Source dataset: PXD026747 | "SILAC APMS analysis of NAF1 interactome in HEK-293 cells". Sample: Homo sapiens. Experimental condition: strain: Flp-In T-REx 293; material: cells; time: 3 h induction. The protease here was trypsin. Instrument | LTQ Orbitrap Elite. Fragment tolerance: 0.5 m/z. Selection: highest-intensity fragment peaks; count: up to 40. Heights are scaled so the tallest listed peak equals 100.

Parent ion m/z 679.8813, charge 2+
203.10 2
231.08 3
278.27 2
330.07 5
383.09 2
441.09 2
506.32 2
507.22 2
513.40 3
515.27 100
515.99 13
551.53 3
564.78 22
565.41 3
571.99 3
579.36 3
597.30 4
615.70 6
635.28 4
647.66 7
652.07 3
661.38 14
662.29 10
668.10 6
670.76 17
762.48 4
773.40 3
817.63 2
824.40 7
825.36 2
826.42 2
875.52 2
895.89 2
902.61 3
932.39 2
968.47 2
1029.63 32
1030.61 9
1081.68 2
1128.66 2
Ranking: {"MVVPGLDGAQIPR(+6.02)": "99%"}
Molecular formula: C53[13C]6H101N17O17S
Monoisotopic mass: 1357.7483 Da
Precursor error: -0.2 ppm
Matched intensity: 67%
Backbone bonds with an ion: 6 of 12
From protein: Fatty acid synthase (FASN, P49327)
Organism: Homo sapiens
Order taken from the database: M1-V2, G5-L6, D7-Q10, P12-R13
Peak annotations: a2+ (203.10); b2+ (231.08); y2+ (278.27); b3+ (330.07); y10++ (515.27); y11++ (564.78); b6-H2O+ (579.36); b6+ (597.30); precursor-H2O++ (670.76); y7+ (762.48); y9+ (932.39); b10+ (968.47); y10+ (1029.63); y10+ isotope (1030.61); b11+ (1081.68); y11+ (1128.66)